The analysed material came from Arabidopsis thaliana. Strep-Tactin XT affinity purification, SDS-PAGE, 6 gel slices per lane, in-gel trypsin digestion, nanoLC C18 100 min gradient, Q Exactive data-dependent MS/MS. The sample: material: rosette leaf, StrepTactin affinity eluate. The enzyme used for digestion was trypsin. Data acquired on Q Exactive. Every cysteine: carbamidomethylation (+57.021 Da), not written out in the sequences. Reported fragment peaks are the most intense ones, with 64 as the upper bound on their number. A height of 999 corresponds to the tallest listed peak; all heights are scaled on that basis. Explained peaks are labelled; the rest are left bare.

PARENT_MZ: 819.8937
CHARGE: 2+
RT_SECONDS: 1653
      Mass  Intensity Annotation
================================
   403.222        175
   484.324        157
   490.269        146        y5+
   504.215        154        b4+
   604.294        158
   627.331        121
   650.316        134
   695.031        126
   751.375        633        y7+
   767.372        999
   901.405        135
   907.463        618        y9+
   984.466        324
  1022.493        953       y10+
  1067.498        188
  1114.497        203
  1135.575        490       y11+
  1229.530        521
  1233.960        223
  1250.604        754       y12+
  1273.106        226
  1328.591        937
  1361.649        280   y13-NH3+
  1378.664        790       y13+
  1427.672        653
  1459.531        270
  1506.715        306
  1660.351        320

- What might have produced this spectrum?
  IM(ox)QDIDGVFNSANAK
ID confidence: very strong

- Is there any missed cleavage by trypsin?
  No missed sites.